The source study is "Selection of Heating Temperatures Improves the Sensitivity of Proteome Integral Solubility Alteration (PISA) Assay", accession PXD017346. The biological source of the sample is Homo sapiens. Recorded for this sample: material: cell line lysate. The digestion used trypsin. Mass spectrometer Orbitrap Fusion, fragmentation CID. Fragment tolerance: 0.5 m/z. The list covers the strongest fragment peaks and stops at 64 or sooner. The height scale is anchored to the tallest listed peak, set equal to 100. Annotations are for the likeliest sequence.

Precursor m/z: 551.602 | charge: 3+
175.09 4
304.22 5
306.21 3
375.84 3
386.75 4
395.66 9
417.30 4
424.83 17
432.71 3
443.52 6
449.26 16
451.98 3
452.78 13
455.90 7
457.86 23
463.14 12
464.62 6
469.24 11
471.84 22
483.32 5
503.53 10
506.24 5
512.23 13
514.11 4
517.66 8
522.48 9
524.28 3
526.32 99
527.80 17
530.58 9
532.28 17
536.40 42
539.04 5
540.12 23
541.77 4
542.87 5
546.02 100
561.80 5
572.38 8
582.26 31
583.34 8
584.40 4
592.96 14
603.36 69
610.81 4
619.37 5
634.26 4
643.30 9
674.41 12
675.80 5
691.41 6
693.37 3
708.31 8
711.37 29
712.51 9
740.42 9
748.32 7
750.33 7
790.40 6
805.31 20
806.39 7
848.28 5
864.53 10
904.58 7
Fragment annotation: y1 +R at 175.09 | y2 +M at 306.21 | y3 +Y at 469.24 | y4 +L at 582.26 | y5 +E at 711.37 | y6 +H at 848.28 | y6^2+ at 424.83 | b2 +[+229.1629]-LC[+57.0215] at 503.53 | b3 +M at 634.26 | b4 +G at 691.41 | b5 +N at 805.31 | b6^2+ +H at 471.84 | b7^2+ +E at 536.40 | b8^2+ +L at 592.96 | b9^2+ +Y at 674.41 | precursor-18^3+ at 546.02 | y4 13C at 583.34 | y5 13C at 712.51 | b5 13C at 806.39
Candidates, best first:
1) [+229.1629]-LC[+57.0215]MGNHELYMR (prob. 99%)
Modified residues: a TMT 6/10/11-plex tag on the N-terminus and carbamidomethylation on C2; Bond coverage: 9 of 10; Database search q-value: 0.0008; Peptide ends: one end was not made by the enzyme